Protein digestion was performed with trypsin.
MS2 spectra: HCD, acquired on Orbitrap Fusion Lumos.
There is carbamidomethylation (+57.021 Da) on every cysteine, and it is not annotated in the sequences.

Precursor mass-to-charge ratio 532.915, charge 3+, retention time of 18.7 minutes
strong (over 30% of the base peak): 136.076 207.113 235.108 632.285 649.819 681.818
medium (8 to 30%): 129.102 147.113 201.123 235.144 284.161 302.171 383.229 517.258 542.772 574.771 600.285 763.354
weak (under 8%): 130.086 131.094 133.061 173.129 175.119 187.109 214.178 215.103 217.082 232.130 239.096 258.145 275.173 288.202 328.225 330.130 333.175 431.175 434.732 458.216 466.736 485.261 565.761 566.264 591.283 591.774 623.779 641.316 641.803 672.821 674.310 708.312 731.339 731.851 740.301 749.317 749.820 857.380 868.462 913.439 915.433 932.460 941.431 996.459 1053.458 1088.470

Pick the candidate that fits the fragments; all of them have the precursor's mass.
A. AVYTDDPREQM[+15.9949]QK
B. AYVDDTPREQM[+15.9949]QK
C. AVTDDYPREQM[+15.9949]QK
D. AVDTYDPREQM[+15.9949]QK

AYVDDTPREQM[+15.9949]QK, labeled B. b and y ions matched to peaks: 6 for A, 10 for B, 5 for C and 5 for D.

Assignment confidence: 99%
Interpreted peaks: 207.113 (a2); 136.076 (immonium Y); 681.818 (y11(2+)); 632.285 (y10(2+)); 649.819 (y11-CH4SO(2+)); 235.108 (b2); 600.285 (y10-CH4SO(2+)); 574.771 (y9(2+)); 517.258 (y8(2+)); 129.102 (y1-H2O); 763.354 (y12(2+)); 542.772 (y9-CH4SO(2+)); 147.113 (y1); 215.103 (internal-VD); 258.145 (y2-NH3); 485.261 (y8-CH4SO(2+)); 932.460 (y7); 868.462 (y7-CH4SO); 330.130 (internal-VDD); 466.736 (y7(2+)); 458.216 (y7-NH3(2+)); 566.264 (y9-NH3(2+)); 130.086 (y1-NH3); 915.433 (y7-NH3); 431.175 (internal-VDDT); 187.109 (internal-VD-CO); 217.082 (internal-DT); 275.173 (y2); 565.761 (y9-H2O(2+)); 434.732 (y7-CH4SO(2+))